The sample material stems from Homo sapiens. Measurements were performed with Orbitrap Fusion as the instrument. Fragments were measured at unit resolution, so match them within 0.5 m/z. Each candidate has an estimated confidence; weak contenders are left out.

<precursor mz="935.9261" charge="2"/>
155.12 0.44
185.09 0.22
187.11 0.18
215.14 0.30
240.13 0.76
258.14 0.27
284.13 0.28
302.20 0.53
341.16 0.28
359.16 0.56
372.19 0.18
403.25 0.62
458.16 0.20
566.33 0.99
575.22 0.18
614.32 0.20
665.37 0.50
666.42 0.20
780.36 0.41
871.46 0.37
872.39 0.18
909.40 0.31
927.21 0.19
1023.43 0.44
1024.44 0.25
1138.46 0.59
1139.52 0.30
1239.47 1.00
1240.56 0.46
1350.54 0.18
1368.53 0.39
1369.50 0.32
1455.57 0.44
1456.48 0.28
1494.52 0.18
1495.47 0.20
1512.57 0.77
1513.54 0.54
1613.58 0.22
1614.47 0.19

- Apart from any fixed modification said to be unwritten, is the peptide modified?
  Yes, this peptide has a heavy SILAC label on K17.

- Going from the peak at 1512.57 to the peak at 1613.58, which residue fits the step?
  Gap 101.01: threonine (T), residue mass 101.05.

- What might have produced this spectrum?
  GSLTGSETDNEDVYTFK(+8.01)
Confidence: 99%

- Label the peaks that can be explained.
  155.12 y1
302.20 y2
403.25 y3
566.33 y4
665.37 y5
780.36 y6
909.40 y7
1023.43 y8
1138.46 y9
1239.47 y10
1368.53 y11
1455.57 y12
1512.57 y13
1613.58 y14
258.14 b3
359.16 b4
284.13 y2-18
1350.54 y11-18
1494.52 y13-18
240.13 b3-18
341.16 b4-18
614.32 b7-18
927.21 prec-18^2
666.42 y5 M+1
1024.44 y8 M+1
1139.52 y9 M+1
1240.56 y10 M+1
1369.50 y11 M+1
1456.48 y12 M+1
1513.54 y13 M+1
1614.47 y14 M+1

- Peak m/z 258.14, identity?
  It is b3 at m/z 258.14: the first 3 residues (GSL), charge 1+.

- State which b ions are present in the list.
  b3 and b4.